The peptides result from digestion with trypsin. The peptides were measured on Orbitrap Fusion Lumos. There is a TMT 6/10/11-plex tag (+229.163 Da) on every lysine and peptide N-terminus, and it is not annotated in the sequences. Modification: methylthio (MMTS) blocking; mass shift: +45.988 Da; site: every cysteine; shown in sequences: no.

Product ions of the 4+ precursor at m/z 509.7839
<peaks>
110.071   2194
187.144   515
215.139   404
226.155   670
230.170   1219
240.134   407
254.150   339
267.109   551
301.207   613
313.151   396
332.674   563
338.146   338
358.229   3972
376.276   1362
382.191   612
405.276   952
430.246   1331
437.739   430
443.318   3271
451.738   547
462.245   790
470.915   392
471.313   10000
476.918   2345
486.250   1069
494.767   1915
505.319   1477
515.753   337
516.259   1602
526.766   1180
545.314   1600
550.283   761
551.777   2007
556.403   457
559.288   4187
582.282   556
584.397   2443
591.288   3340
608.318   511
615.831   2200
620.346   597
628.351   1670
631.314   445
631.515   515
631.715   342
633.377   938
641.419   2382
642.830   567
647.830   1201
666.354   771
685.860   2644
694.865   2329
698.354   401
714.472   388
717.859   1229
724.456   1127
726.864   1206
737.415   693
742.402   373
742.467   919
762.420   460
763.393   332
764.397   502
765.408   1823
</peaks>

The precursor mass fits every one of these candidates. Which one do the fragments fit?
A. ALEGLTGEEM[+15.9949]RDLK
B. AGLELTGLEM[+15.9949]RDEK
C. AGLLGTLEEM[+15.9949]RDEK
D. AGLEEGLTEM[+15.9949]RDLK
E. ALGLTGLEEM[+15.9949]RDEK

Which one? C, AGLLGTLEEM[+15.9949]RDEK.

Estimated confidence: 0.99
Peaks accounted for: 376.276 [y1] | 505.319 [y2] | 620.346 [y3] | 462.245 [y5^2+] | 526.766 [y6^2+] | 591.288 [y7^2+] | 647.830 [y8^2+] | 698.354 [y9^2+] | 726.864 [y10^2+] | 301.207 [b1] | 358.229 [b2] | 471.313 [b3] | 584.397 [b4] | 641.419 [b5] | 742.467 [b6] | 430.246 [y5-CH4SO^2+] | 494.767 [y6-CH4SO^2+] | 559.288 [y7-CH4SO^2+] | 582.282 [y7-H2O^2+] | 615.831 [y8-CH4SO^2+] | 666.354 [y9-CH4SO^2+] | 694.865 [y10-CH4SO^2+] | 717.859 [y10-H2O^2+] | 724.456 [b6-H2O] | 443.318 [a3] | 556.403 [a4] | 714.472 [a6] | 187.144 [internal TL-CO] | 215.139 [internal TL] | 230.170 [whole tag]